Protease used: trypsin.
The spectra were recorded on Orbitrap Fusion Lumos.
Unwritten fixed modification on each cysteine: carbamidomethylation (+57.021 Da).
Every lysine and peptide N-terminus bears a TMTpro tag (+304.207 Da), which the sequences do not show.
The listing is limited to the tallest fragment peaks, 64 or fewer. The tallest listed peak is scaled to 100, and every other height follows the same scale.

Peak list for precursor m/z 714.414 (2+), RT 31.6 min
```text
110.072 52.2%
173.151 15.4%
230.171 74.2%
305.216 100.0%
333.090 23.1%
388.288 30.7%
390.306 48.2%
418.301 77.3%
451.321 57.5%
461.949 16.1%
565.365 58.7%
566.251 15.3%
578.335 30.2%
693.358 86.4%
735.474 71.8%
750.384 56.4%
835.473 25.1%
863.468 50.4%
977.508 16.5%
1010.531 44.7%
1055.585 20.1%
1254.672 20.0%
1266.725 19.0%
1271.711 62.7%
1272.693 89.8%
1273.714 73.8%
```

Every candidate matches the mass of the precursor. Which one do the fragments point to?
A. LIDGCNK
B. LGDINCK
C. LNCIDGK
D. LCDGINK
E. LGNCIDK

D: LCDGINK. Series b and y, matched ions: 6 for A, 4 for B, 4 for C, 10 for D and 4 for E.

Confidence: 0.90
Lower-ranked matches: ICDGLNK, probability 0.05
Annotation for the leading candidate: {"305.216": "intact tag", "333.090": "internal CDG", "390.306": "a1", "418.301": "b1", "451.321": "y1", "565.365": "y2", "578.335": "b2", "693.358": "b3", "735.474": "y4", "750.384": "b4", "835.473": "a5", "863.468": "b5", "977.508": "b6", "1010.531": "y6"}